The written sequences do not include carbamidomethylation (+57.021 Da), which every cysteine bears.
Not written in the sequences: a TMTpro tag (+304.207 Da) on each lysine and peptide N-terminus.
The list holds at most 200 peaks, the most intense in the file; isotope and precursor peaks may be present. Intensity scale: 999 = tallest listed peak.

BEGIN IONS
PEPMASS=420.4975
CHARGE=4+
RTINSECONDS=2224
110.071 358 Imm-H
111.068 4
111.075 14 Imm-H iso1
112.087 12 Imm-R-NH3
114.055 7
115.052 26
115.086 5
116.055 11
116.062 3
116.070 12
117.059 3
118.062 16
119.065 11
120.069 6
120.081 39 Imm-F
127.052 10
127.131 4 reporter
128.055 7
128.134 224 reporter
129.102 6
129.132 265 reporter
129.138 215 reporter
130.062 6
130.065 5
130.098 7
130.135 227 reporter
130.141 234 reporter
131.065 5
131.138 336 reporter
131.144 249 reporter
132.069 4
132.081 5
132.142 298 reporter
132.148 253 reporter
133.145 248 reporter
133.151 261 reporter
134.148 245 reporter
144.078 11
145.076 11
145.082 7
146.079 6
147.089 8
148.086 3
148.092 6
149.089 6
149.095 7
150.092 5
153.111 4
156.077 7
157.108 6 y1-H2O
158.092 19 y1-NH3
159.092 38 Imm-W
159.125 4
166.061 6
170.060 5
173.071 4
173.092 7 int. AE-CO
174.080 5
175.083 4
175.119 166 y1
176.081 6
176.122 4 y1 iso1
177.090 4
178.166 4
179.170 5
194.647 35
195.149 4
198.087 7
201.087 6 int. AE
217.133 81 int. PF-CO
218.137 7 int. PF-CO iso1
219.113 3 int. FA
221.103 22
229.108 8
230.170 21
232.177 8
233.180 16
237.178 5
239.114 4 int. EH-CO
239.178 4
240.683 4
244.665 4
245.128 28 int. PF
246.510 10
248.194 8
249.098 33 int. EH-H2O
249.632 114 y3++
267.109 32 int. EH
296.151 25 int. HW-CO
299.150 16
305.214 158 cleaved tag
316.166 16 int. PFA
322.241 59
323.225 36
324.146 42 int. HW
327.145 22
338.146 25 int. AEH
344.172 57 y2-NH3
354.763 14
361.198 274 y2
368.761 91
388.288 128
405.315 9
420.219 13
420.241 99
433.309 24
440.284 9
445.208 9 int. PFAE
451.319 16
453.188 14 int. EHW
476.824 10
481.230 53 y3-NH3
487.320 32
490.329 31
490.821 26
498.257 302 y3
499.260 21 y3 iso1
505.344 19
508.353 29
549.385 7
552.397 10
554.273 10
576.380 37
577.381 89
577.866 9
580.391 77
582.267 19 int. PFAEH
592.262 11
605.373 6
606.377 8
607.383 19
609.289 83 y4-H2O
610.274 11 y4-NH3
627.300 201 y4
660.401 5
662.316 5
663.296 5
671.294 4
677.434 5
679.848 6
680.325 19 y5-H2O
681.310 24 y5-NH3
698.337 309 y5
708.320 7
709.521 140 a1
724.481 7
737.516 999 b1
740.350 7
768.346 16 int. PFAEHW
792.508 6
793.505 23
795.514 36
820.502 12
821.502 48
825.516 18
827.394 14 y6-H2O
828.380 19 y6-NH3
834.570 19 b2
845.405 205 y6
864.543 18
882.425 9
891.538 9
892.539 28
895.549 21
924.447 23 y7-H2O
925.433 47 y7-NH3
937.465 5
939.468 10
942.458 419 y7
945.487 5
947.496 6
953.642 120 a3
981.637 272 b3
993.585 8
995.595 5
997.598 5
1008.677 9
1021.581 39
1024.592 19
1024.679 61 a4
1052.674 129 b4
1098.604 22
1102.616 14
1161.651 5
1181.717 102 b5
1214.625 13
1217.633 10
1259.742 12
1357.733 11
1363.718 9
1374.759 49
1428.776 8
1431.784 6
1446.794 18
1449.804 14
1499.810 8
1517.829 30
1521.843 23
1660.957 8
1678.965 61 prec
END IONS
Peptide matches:
* KPFAEHWR [near certain, 99%]
Modified residues: only the fixed ones
Theoretical neutral mass: 1677.9600 Da
Precursor error: +0.5 ppm
Explained intensity: 80%
Bonds covered: 7 of 7
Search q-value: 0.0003
From protein: Succinate dehydrogenase [ubiquinone] flavoprotein subunit, mitochondrial (Sdha, Q920L2)
Protein positions: 608-615
Protein's organism: Rattus norvegicus
Observed mass: 1677.961 Da

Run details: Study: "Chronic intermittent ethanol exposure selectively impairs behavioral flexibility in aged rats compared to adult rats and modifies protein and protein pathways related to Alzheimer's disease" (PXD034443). The sample was taken from Rattus norvegicus. Sample details: material: hippocampus; time: aged (70 weeks old at start); tmt mix: ethanol gavage and water gavage rats; fraction: 18. Enzymatic digestion was performed using trypsin. The instrument used was Q Exactive HF.